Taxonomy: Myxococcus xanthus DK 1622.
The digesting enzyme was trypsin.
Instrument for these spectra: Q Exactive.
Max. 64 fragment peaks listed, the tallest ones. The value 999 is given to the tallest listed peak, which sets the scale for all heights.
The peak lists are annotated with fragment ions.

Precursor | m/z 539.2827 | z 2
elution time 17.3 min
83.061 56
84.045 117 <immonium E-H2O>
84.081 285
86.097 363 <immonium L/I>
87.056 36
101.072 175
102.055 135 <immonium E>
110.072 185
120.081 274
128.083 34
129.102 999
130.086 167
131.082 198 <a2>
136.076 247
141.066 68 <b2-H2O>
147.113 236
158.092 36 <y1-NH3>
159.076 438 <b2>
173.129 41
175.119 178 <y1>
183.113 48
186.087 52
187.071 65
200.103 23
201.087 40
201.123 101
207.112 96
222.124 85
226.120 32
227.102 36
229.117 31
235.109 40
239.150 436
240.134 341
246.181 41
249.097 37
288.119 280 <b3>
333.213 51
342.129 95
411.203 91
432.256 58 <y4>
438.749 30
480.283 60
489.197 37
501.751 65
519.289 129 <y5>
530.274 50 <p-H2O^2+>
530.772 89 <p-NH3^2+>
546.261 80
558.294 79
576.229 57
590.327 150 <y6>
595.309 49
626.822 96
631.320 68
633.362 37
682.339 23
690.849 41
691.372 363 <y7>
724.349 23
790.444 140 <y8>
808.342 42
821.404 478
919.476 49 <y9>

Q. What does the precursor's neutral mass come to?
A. Applying (m/z − 1.00728) × 2 yields 1076.551 Da.

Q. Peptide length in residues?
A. The peptide has 11 residues.

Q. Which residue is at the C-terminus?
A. Arginine (R).

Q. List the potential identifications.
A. {"SAEVTASGSIR": 0.98}

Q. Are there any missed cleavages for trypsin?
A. Zero missed sites.

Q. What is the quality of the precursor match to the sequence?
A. Against the calculated m/z of 539.2804, the error is +4.3 ppm.

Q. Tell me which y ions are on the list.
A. y1, y4, y5, y6, y7, y8 and y9.